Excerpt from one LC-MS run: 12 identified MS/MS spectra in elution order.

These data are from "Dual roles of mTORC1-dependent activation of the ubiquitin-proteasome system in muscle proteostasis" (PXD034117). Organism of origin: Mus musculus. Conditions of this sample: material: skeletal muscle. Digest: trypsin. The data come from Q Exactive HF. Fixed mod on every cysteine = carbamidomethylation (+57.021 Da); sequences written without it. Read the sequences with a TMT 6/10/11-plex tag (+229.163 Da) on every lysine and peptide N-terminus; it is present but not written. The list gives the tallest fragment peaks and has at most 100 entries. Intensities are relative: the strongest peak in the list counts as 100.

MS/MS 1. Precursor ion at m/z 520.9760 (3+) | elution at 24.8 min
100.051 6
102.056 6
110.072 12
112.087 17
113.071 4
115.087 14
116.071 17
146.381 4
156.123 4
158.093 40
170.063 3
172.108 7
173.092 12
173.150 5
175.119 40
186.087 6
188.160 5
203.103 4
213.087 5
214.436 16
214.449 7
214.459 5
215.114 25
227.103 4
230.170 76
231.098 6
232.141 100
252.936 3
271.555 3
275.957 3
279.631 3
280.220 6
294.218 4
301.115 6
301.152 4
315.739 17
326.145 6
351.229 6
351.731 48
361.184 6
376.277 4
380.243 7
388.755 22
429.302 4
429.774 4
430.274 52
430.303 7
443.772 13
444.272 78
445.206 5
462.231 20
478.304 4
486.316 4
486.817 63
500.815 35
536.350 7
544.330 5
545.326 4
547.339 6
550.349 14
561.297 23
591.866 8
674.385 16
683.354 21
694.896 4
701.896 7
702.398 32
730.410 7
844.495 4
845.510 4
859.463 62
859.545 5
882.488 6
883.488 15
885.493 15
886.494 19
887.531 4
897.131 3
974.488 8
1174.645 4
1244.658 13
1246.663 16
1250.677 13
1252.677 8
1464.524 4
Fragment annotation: 175.119 is y1 +R | 232.141 is y2 +G | 361.184 is y3 +E | 462.231 is y4 +T | 561.297 is y5 +V | 674.385 is y6 +L | 859.463 is y8 +GQ | 974.488 is y9 +D | 294.218 is b1(2+) +K | 351.731 is b2(2+) +D | 380.243 is b3(2+) +G | 887.531 is b4 +Q | 444.272 is b4(2+) | 500.815 is b5(2+) +L | 550.349 is b6(2+) +V | 158.093 is y1-NH3 | 215.114 is y2-NH3 | 445.206 is y4-NH3 | 591.866 is b7-H2O(2+) | 859.545 is a4 | 186.087 is internal-GQ | 203.103 is internal-TE-CO | 213.087 is internal-TE-H2O | 231.098 is internal-TE | 301.115 is internal-DGQ | 102.056 is E immonium | 112.087 is R-NH3 immonium | 230.170 is cleaved tag
Candidate: KDGQLVTEGR - 0.99
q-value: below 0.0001
Protein's organism: Mus musculus
Residues the ladder does not order: none

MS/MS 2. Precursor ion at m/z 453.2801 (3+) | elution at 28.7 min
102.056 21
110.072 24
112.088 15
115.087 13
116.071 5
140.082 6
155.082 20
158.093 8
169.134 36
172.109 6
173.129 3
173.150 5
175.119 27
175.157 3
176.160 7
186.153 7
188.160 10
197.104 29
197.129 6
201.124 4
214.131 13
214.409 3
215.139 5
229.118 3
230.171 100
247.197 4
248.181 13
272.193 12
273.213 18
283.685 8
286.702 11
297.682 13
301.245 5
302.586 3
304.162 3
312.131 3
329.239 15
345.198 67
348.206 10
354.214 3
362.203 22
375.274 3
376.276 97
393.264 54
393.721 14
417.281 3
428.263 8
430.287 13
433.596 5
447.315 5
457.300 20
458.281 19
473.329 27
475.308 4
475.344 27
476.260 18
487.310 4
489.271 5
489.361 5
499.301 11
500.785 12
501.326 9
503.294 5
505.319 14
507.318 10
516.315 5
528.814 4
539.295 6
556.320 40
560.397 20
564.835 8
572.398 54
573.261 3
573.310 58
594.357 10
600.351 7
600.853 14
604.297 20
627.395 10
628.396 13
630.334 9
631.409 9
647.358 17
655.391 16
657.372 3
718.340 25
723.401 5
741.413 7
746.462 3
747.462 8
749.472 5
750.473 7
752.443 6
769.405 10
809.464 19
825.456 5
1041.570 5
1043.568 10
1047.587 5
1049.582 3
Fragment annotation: 376.276 is y1 +K | 475.344 is y2 +V | 572.398 is y3 +P | 286.702 is y3(2+) | 393.264 is y5(2+) +GR | 507.318 is y7(2+) +ID | 345.198 is b1 +D | 458.281 is b2 +I | 573.310 is b3 +D | 630.334 is b4 +G | 393.721 is b5(2+) +R | 769.405 is b5-NH3 | 430.287 is a2 | 112.088 is R-NH3 immonium | 230.171 is cleaved tag
Candidate: DIDGRPVK - 0.99
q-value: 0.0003
Protein's organism: Mus musculus
Residues the ladder does not order: none

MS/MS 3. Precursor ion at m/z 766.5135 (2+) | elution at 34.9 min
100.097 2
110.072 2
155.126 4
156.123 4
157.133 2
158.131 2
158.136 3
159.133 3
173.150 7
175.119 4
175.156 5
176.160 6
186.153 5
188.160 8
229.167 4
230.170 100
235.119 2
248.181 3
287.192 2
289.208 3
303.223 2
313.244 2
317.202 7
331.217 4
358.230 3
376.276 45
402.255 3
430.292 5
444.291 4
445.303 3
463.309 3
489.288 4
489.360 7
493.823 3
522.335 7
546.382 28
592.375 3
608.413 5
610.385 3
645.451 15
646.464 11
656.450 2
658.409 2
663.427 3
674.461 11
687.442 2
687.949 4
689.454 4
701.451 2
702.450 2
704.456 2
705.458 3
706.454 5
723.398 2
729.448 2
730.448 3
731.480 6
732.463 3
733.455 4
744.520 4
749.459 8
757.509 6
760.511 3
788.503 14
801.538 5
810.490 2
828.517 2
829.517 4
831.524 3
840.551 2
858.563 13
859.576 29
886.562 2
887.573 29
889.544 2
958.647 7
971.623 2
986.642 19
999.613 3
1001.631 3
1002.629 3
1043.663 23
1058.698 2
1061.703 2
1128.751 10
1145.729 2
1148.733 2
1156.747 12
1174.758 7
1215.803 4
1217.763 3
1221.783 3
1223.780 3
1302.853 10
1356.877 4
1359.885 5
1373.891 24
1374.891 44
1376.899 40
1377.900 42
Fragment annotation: 376.276 is y1 +K | 489.360 is y2 +I | 546.382 is y3 +G | 645.451 is y4 +V | 744.520 is y5 +V | 801.538 is y6 +G | 858.563 is y7 +G | 608.413 is y8(2+) +K | 317.202 is b1 +S | 674.461 is b2 +K | 731.480 is b3 +G | 788.503 is b4 +G | 887.573 is b5 +V | 444.291 is b5(2+) | 986.642 is b6 +V | 493.823 is b6(2+) | 1043.663 is b7 +G | 522.335 is b7(2+) | 1156.747 is b8 +I | 656.450 is b2-H2O | 289.208 is a1 | 646.464 is a2 | 760.511 is a4 | 859.576 is a5 | 958.647 is a6 | 1128.751 is a8 | 757.509 is p-H2O(2+) | 230.170 is cleaved tag
Candidate: SKGGVVGIK - 0.99
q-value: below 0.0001
Residues the ladder does not order: none

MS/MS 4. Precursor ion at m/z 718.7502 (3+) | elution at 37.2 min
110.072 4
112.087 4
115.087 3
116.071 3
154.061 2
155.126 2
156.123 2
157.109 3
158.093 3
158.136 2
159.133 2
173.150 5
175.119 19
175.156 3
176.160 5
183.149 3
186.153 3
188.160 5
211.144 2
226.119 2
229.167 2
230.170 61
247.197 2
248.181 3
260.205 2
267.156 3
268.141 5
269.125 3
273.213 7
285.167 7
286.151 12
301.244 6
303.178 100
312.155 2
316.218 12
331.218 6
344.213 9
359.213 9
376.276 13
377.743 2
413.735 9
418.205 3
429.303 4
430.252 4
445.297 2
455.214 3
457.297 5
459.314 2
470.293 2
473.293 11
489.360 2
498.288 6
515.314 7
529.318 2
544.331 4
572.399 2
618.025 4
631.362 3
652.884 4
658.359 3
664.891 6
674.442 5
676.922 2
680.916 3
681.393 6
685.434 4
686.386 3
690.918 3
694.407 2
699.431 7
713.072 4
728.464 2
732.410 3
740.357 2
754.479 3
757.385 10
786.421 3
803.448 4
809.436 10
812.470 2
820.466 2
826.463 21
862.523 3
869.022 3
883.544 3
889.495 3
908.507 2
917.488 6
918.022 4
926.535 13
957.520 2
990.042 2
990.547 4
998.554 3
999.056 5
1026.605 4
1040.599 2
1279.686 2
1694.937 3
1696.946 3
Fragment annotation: 175.119 is y1 +R | 303.178 is y2 +Q | 418.205 is y3 +D | 757.385 is y6 +PLE | 664.891 is y9(2+) +ITK | 820.466 is y12(2+) +PVD | 359.213 is b1 +E | 515.314 is b2 +R | 826.463 is b5 +PVD | 413.735 is b5(2+) | 1040.599 is b7 +IT | 699.431 is b8(2+) +K | 869.022 is b11(2+) +PLE | 926.535 is b12(2+) +D | 157.109 is y1-H2O | 158.093 is y1-NH3 | 285.167 is y2-H2O | 286.151 is y2-NH3 | 740.357 is y6-NH3 | 498.288 is b2-NH3 | 694.407 is b4-NH3 | 809.436 is b5-NH3 | 690.918 is b8-NH3(2+) | 918.022 is b12-NH3(2+) | 331.218 is a1 | 713.072 is p-NH3(3+) | 183.149 is internal-PL-CO | 211.144 is internal-PL | 312.155 is internal-PVD | 455.214 is internal-PLED | 459.314 is internal-TK | 572.399 is internal-ITK | 883.544 is internal-PVDITK | 112.087 is R-NH3 immonium | 230.170 is cleaved tag
Candidate: ERPVDITKPLEDQR - 0.99
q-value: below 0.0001
Protein's organism: Mus musculus
Residues the ladder does not order: P3-D5, I6-T7, P9-E11

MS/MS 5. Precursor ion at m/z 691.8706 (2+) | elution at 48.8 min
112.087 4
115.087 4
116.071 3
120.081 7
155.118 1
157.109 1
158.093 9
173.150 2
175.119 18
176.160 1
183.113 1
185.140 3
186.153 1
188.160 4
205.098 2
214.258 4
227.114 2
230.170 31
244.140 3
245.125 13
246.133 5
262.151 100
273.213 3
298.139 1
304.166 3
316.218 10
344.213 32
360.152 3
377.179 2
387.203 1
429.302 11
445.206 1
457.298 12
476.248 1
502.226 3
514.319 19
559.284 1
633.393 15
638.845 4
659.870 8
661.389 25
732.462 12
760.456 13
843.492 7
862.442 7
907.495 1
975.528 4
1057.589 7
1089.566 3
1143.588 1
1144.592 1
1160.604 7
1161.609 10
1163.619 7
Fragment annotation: 175.119 is y1 +R | 262.151 is y2 +S | 377.179 is y3 +D | 476.248 is y4 +V | 344.213 is b1 +N | 457.298 is b2 +I | 514.319 is b3 +G | 661.389 is b4 +F | 760.456 is b5 +V | 907.495 is b6 +M(ox) | 157.109 is y1-H2O | 158.093 is y1-NH3 | 244.140 is y2-H2O | 245.125 is y2-NH3 | 360.152 is y3-NH3 | 559.284 is y5-CH4SO | 862.442 is y8-CH4SO | 975.528 is y9-CH4SO | 843.492 is b6-CH4SO | 1057.589 is b8-CH4SO | 316.218 is a1 | 429.302 is a2 | 633.393 is a4 | 732.462 is a5 | 659.870 is p-CH4SO(2+) | 205.098 is internal-GF | 304.166 is internal-GFV | 112.087 is R-NH3 immonium | 120.081 is F immonium | 230.170 is cleaved tag
Candidate: NIGFVM(ox)VDSR - 0.99
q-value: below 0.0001
Protein's organism: Mus musculus
Residues the ladder does not order: none

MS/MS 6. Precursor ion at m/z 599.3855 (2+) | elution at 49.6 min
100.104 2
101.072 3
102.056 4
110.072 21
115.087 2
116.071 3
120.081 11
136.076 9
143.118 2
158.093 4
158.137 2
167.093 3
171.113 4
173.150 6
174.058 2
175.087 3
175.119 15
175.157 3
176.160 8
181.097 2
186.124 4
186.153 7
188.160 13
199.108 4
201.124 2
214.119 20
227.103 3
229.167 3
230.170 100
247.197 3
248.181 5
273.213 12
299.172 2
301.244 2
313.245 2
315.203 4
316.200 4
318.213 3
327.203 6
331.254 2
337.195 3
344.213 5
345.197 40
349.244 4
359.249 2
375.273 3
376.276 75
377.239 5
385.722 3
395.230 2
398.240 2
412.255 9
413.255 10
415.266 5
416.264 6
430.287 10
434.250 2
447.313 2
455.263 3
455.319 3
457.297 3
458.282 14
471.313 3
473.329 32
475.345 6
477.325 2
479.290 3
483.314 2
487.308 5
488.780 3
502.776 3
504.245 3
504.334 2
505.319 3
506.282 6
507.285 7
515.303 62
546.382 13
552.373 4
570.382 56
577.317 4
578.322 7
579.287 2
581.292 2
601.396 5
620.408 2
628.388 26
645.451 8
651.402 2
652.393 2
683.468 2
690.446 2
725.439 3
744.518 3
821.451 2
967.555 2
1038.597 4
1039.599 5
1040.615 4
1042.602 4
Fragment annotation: 376.276 is y1 +K | 473.329 is y2 +P | 570.382 is y3 +P | 683.468 is y4 +L | 345.197 is b1 +D | 458.282 is b2 +L | 515.303 is b3 +G | 628.388 is b4 +L | 725.439 is b5 +P | 359.249 is y1-NH3 | 455.319 is y2-H2O | 552.373 is y3-H2O | 430.287 is a2 | 487.308 is a3 | 230.170 is cleaved tag
Candidate: DLGLPPK - 0.99
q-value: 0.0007
Protein's organism: Mus musculus
Residues the ladder does not order: none

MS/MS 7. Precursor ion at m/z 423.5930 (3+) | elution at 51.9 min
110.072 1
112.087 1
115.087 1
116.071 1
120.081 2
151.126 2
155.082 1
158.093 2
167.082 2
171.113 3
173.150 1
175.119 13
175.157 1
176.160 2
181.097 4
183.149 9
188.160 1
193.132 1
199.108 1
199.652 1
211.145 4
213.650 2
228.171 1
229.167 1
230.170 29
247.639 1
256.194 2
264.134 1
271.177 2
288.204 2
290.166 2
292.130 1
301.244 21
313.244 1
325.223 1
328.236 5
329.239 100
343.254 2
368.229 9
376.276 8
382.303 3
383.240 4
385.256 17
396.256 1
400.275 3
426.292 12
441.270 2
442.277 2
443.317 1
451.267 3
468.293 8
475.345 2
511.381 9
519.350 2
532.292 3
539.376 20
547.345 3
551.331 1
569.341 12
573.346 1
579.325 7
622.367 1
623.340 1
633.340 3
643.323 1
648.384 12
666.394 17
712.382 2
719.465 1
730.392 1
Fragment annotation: 175.119 is y1 +R | 288.204 is y2 +I | 385.256 is y3 +P | 193.132 is y3(2+) | 532.292 is y4 +M(ox) | 633.340 is y5 +T | 730.392 is y6 +P | 329.239 is b1 +V | 426.292 is b2 +P | 539.376 is b3 +I | 158.093 is y1-NH3 | 271.177 is y2-NH3 | 368.229 is y3-NH3 | 468.293 is y4-CH4SO | 569.341 is y5-CH4SO | 666.394 is y6-CH4SO | 712.382 is y6-H2O | 719.465 is b5-H2O | 301.244 is a1 | 511.381 is a3 | 171.113 is internal-PT-CO | 181.097 is internal-PT-H2O | 183.149 is internal-PI-CO | 199.108 is internal-PT | 211.145 is internal-PI | 112.087 is R-NH3 immonium | 230.170 is cleaved tag
Candidate: VPIPTM(ox)PIR - 0.99
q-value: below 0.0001
Protein's organism: Mus musculus
Residues the ladder does not order: none

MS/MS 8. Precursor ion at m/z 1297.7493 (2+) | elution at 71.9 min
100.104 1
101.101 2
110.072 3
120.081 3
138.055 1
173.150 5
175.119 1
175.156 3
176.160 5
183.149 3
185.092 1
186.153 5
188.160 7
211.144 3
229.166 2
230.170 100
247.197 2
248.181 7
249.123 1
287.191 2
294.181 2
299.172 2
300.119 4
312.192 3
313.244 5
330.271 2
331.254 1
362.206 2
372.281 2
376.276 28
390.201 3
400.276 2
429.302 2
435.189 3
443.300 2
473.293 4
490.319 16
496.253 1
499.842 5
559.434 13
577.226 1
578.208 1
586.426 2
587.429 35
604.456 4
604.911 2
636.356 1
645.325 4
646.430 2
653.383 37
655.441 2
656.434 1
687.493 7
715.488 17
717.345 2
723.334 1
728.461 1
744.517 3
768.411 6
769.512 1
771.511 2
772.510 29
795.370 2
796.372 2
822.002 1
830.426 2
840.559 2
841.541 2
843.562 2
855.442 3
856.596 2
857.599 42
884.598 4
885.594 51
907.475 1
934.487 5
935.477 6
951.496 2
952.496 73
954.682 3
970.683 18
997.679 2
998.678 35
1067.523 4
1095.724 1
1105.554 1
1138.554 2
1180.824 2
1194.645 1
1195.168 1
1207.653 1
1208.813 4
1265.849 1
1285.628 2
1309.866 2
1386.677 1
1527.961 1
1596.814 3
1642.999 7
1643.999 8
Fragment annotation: 376.276 is y1 +K | 490.319 is y2 +N | 653.383 is y3 +Y | 768.411 is y4 +D | 855.442 is y5 +S | 952.496 is y6 +P | 1067.523 is y7 +D | 1138.554 is y8 +A | 1285.628 is y9 +F | 1386.677 is y10 +T | 1596.814 is y12 +PL | 587.429 is b1 +K | 715.488 is b2 +Q | 772.510 is b3 +G | 885.594 is b4 +L | 998.678 is b5 +L | 1095.724 is b6 +P | 1208.813 is b7 +L | 1309.866 is b8 +T | 655.441 is b8(2+) | 1527.961 is b10 +FA | 1642.999 is b11 +D | 822.002 is b11(2+) | 473.293 is y2-NH3 | 636.356 is y3-NH3 | 934.487 is y6-H2O | 935.477 is y6-NH3 | 646.430 is b8-H2O(2+) | 559.434 is a1 | 687.493 is a2 | 744.517 is a3 | 857.599 is a4 | 970.683 is a5 | 1180.824 is a7 | 183.149 is internal-LP-CO | 185.092 is internal-PS | 211.144 is internal-LP | 249.123 is internal-TF | 294.181 is internal-PLT-H2O | 299.172 is internal-QGL | 300.119 is internal-DPS | 312.192 is internal-PLT | 362.206 is internal-LTF | 435.189 is internal-TFAD | 577.226 is internal-PSDYN | 645.325 is internal-PLTFAD | 120.081 is F immonium | 230.170 is cleaved tag | 1643.999 is b11 iso1
Candidate: KQGLLPLTFADPSDYNK - 0.99
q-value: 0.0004
Protein's organism: Mus musculus
Residues the ladder does not order: none

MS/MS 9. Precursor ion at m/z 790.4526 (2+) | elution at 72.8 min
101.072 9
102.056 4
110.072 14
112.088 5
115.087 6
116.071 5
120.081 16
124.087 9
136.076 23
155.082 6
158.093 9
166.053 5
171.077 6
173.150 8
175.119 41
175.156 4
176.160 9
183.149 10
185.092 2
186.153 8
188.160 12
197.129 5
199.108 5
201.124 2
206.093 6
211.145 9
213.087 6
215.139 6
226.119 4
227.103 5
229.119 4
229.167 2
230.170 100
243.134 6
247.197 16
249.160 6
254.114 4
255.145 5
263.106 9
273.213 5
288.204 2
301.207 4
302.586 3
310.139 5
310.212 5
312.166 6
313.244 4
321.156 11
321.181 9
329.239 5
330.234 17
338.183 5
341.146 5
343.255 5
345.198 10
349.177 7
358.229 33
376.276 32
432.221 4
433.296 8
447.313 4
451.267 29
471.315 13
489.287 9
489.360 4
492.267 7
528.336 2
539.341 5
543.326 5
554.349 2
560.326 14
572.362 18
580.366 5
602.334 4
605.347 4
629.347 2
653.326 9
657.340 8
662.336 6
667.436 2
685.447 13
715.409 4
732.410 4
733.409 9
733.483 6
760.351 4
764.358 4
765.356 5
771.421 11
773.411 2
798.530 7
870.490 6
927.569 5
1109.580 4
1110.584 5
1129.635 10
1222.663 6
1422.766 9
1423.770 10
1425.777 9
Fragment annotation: 175.119 is y1 +R | 338.183 is y2 +Y | 451.267 is y3 +L | 653.326 is y5 +SD | 1109.580 is y9 | 1222.663 is y10 +L | 358.229 is b1 +Q | 471.315 is b2 +L | 572.362 is b3 +T | 685.447 is b4 +L | 798.530 is b5 +L | 927.569 is b6 +E | 1129.635 is b8 +SD | 158.093 is y1-NH3 | 321.156 is y2-NH3 | 764.358 is y6-H2O | 554.349 is b3-H2O | 667.436 is b4-H2O | 330.234 is a1 | 101.072 is Q immonium | 102.056 is E immonium | 112.088 is R-NH3 immonium | 136.076 is Y immonium | 230.170 is cleaved tag | 1110.584 is y9 iso1
Candidate: QLTLLESDLYR - 0.99
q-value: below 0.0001
Residues the ladder does not order: S7-D8

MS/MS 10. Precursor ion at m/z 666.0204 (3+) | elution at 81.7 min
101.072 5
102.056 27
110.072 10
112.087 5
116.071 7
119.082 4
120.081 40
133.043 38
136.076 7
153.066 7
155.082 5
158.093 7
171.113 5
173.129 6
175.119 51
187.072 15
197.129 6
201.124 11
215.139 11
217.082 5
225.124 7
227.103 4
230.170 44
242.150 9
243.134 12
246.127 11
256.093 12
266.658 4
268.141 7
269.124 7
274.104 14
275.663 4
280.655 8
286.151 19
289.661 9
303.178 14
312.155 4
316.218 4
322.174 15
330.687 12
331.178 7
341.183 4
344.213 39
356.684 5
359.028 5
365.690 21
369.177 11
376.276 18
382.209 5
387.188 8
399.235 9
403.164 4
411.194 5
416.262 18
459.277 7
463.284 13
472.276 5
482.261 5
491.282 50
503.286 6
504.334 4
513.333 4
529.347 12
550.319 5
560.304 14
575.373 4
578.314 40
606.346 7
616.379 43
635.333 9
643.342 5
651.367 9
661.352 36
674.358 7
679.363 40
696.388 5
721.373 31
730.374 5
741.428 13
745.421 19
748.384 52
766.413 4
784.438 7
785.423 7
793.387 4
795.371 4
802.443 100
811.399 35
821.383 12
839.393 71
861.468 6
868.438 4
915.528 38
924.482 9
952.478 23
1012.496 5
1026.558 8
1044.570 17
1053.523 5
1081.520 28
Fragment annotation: 175.119 is y1 +R | 303.178 is y2 +Q | 416.262 is y3 +L | 529.347 is y4 +L | 616.379 is y5 +S | 745.421 is y6 +E | 802.443 is y7 +G | 915.528 is y8 +L | 1044.570 is y9 +E | 344.213 is b1 +N | 491.282 is b2 +F | 578.314 is b3 +S | 679.363 is b4 +T | 839.393 is b5 +C | 952.478 is b6 +L | 1081.520 is b7 +E | 158.093 is y1-NH3 | 286.151 is y2-NH3 | 399.235 is y3-NH3 | 784.438 is y7-H2O | 785.423 is y7-NH3 | 1026.558 is y9-H2O | 560.304 is b3-H2O | 661.352 is b4-H2O | 821.383 is b5-H2O | 316.218 is a1 | 463.284 is a2 | 550.319 is a3 | 651.367 is a4 | 811.399 is a5 | 924.482 is a6 | 1053.523 is a7 | 171.113 is internal-LG | 173.129 is internal-SL-CO | 187.072 is internal-GE | 201.124 is internal-SL | 215.139 is internal-LE-CO | 217.082 is internal-ES | 225.124 is internal-LE-H2O | 242.150 is internal-LQ | 243.134 is internal-LE | 256.093 is internal-GES-H2O | 274.104 is internal-GES | 387.188 is internal-LGES | 403.164 is internal-CLE | 101.072 is Q immonium | 102.056 is E immonium | 112.087 is R-NH3 immonium | 120.081 is F immonium | 133.043 is C(cam) immonium | 230.170 is cleaved tag
Candidate: NFSTCLELGESLLQR - 0.99
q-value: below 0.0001
Protein's organism: Mus musculus
Residues the ladder does not order: none

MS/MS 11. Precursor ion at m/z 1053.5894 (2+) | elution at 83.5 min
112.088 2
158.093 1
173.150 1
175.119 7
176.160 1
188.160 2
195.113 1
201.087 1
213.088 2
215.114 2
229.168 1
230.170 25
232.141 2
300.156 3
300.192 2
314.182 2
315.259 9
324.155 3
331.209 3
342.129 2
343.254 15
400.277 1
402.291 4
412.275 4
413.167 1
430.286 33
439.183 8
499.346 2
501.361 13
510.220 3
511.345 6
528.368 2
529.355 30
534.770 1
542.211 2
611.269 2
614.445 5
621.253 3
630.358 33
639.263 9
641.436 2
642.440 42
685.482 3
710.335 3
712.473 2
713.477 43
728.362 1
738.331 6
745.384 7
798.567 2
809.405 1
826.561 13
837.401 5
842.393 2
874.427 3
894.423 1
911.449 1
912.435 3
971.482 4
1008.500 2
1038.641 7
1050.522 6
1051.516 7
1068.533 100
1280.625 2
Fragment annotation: 175.119 is y1 +R | 232.141 is y2 +G | 331.209 is y3 +V | 630.358 is y6 +AEV | 745.384 is y7 +D | 874.427 is y8 +E | 971.482 is y9 +P | 1068.533 is y10 +P | 534.770 is y10(2+) | 1280.625 is y12 +PD | 343.254 is b1 +L | 430.286 is b2 +S | 529.355 is b3 +V | 642.440 is b4 +L | 713.477 is b5 +A | 826.561 is b6 +L | 1038.641 is b8 +PD | 158.093 is y1-NH3 | 215.114 is y2-NH3 | 314.182 is y3-NH3 | 728.362 is y7-NH3 | 1050.522 is y10-H2O | 1051.516 is y10-NH3 | 412.275 is b2-H2O | 511.345 is b3-H2O | 315.259 is a1 | 402.291 is a2 | 501.361 is a3 | 614.445 is a4 | 685.482 is a5 | 798.567 is a6 | 195.113 is internal-PP | 201.087 is internal-AE | 213.088 is internal-PD | 300.156 is internal-AEV | 300.192 is internal-SVL | 324.155 is internal-PPE | 342.129 is internal-PED | 413.167 is internal-PEDA | 439.183 is internal-DPPE | 510.220 is internal-PPEDA | 542.211 is internal-PEDAE | 639.263 is internal-PPEDAE | 112.088 is R-NH3 immonium | 230.170 is cleaved tag
Candidate: LSVLALPDPPEDAEVVGR - 0.98
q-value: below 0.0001
Protein's organism: Mus musculus
Residues the ladder does not order: P7-D8, A13-V15

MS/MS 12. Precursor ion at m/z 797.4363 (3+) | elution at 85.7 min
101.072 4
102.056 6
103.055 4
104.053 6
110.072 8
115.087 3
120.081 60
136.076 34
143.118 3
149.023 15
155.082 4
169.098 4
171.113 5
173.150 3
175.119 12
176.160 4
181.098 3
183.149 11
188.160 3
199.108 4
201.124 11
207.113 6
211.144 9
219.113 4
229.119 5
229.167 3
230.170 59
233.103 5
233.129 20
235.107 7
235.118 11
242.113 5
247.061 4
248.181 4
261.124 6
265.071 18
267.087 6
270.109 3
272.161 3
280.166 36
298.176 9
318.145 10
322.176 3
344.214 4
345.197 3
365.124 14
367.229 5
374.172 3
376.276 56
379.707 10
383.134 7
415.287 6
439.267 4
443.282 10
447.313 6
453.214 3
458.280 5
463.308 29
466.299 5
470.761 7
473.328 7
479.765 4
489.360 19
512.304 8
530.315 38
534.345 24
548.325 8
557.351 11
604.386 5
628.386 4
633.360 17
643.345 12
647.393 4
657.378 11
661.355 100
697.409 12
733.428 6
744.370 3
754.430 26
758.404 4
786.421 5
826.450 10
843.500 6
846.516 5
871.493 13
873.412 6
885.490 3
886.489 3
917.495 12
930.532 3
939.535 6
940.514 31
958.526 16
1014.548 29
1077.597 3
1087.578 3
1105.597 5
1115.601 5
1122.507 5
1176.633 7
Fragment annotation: 376.276 is y1 +K | 463.308 is y2 +S | 534.345 is y3 +A | 697.409 is y4 +Y | 754.430 is y5 +G | 917.495 is y6 +Y | 1014.548 is y7 +P | 1115.601 is y8 +T | 344.214 is b2 +GG | 443.282 is b3 +V | 530.315 is b4 +S | 661.355 is b5 +M | 758.404 is b6 +P | 871.493 is b7 +L | 958.526 is b8 +S | 1105.597 is b9 +F | 1176.633 is b10 +A | 512.304 is b4-H2O | 940.514 is b8-H2O | 1087.578 is b9-H2O | 415.287 is a3 | 633.360 is a5 | 843.500 is a7 | 930.532 is a8 | 1077.597 is a9 | 143.118 is internal-AV-CO | 171.113 is internal-AV | 181.098 is internal-TP-H2O | 183.149 is internal-PL-CO | 199.108 is internal-TP | 201.124 is internal-LS | 207.113 is internal-SF-CO | 211.144 is internal-PL | 219.113 is internal-FA | 233.129 is internal-PY-CO | 235.107 is internal-SF | 261.124 is internal-PY | 272.161 is internal-AVT | 280.166 is internal-PLS-H2O | 298.176 is internal-PLS | 318.145 is internal-PYG | 104.053 is M immonium | 120.081 is F immonium | 136.076 is Y immonium | 230.170 is cleaved tag
Candidate: GGVSMPLSFAVTPYGYASK - 0.99
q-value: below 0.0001
Protein's organism: Mus musculus
Residues the ladder does not order: G1-G2